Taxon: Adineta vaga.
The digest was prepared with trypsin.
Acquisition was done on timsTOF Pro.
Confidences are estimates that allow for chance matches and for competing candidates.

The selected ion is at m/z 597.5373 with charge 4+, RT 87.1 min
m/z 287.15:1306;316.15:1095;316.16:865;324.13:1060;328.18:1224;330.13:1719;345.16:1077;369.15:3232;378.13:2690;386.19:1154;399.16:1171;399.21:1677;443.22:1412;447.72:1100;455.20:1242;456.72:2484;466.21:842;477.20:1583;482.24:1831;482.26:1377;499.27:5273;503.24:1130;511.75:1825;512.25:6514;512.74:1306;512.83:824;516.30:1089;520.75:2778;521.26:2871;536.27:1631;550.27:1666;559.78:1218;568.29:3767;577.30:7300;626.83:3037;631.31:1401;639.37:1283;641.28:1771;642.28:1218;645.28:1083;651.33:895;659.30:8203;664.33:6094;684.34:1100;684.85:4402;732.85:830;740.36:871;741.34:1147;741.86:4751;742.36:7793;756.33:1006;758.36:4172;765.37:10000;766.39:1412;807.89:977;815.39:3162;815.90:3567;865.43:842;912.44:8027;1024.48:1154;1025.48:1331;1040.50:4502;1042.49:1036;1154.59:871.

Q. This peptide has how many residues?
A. It contains 20 residues.

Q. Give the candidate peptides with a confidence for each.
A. QWALC[Carbamidomethyl]VFDDVIQFTGAHSHR (99%)

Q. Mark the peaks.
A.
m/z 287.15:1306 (a2);316.15:1095 (unassigned);316.16:865 (unassigned);324.13:1060 (unassigned);328.18:1224 (internal DVI);330.13:1719 (unassigned);345.16:1077 (internal ALC[Carbamidomethyl]);369.15:3232 (b3-NH3);378.13:2690 (internal FDD);386.19:1154 (unassigned);399.16:1171 (unassigned);399.21:1677 (y3);443.22:1412 (unassigned);447.72:1100 (y8-H2O++);455.20:1242 (unassigned);456.72:2484 (y8++);466.21:842 (unassigned);477.20:1583 (internal VFDD);482.24:1831 (b4-NH3);482.26:1377 (unassigned);499.27:5273 (b4);503.24:1130 (unassigned);511.75:1825 (y9-H2O++);512.25:6514 (y9-NH3++);512.74:1306 (unassigned);512.83:824 (unassigned);516.30:1089 (unassigned);520.75:2778 (y9++);521.26:2871 (y9++ isotope);536.27:1631 (y4);550.27:1666 (unassigned);559.78:1218 (unassigned);568.29:3767 (y10-H2O++);577.30:7300 (y10++);626.83:3037 (y11++);631.31:1401 (a5);639.37:1283 (unassigned);641.28:1771 (b5-H2O);642.28:1218 (b5-NH3);645.28:1083 (unassigned);651.33:895 (unassigned);659.30:8203 (b5);664.33:6094 (y6);684.34:1100 (y12++);684.85:4402 (unassigned);732.85:830 (y13-H2O++);740.36:871 (b6-H2O);741.34:1147 (b6-NH3);741.86:4751 (y13++);742.36:7793 (y13++ isotope);756.33:1006 (unassigned);758.36:4172 (b6);765.37:10000 (y7);766.39:1412 (unassigned);807.89:977 (unassigned);815.39:3162 (y14++);815.90:3567 (y14++ isotope);865.43:842 (unassigned);912.44:8027 (y8);1024.48:1154 (unassigned);1025.48:1331 (unassigned);1040.50:4502 (y9);1042.49:1036 (unassigned);1154.59:871 (unassigned).

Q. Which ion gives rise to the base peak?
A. The peak at m/z 765.37 is y7: the last 7 residues (TGAHSHR), charge 1+.